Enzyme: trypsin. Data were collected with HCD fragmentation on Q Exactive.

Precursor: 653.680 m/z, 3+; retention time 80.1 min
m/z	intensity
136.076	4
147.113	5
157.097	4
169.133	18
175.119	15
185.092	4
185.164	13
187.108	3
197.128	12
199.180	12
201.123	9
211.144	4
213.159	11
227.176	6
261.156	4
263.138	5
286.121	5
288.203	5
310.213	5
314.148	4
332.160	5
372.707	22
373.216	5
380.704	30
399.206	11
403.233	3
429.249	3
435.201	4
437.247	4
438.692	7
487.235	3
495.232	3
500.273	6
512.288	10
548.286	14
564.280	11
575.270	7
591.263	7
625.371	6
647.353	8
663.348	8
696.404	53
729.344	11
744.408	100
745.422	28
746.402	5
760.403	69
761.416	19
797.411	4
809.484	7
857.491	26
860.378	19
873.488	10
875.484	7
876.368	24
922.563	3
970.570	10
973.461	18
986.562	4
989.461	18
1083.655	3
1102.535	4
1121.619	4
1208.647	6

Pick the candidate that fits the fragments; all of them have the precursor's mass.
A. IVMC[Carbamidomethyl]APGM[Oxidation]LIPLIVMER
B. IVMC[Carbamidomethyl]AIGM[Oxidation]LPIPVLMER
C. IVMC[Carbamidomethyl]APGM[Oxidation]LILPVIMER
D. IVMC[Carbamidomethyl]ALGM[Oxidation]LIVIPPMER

C = IVMC[Carbamidomethyl]APGM[Oxidation]LILPVIMER.

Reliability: high, 85%
Alternatives: IVM[Oxidation]C[Carbamidomethyl]APGMLILPVIMER (very low, 10%)
Fragment assignments (best match): 175.119 (y1) | 185.164 (a2) | 213.159 (b2) | 310.213 (internal LPV) | 372.707 (y6++) | 429.249 (y7++) | 435.201 (y3) | 548.286 (y4) | 575.270 (b5) | 647.353 (y5) | 729.344 (b7) | 744.408 (y6) | 857.491 (y7) | 876.368 (b8) | 970.570 (y8) | 989.461 (b9) | 1083.655 (y9) | 1102.535 (b10)